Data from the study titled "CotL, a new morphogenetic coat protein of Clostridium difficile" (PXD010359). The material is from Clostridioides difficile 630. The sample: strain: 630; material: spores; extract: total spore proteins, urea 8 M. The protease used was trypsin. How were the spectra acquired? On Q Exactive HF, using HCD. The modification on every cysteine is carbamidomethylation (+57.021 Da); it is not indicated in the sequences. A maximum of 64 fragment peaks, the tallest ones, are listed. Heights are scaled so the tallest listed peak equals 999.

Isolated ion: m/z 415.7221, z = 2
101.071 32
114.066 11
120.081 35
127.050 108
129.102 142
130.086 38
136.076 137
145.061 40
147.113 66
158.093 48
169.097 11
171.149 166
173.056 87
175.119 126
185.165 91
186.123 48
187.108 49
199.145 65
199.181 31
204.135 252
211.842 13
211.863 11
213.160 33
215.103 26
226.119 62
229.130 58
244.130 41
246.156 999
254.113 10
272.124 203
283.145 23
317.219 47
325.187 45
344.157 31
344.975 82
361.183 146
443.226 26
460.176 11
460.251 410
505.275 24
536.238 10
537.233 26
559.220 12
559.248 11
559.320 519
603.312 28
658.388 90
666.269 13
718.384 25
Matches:
#1 GDVVVDAR (very high, 99%)
Modified residues: none
Elemental formula: C34H59N11O13
Matched intensity: 68%
Cleavages seen: 6 of 7
Taxon: Clostridioides difficile
Precursor neutral mass: 829.430 Da
Residues whose order the peaks leave open: G1-D2
Ions assigned:
- 175.119: y1
- 246.156: y2
- 361.183: y3
- 460.251: y4
- 559.320: y5
- 658.388: y6
- 173.056: b2
- 272.124: b3
- 158.093: y1-NH3
- 229.130: y2-NH3
- 344.157: y3-NH3
- 443.226: y4-NH3
- 254.113: b3-H2O
- 145.061: a2
- 244.130: a3
- 171.149: int(VV-CO)
- 187.108: int(DV-CO)
- 199.145: int(VV)
- 215.103: int(DV)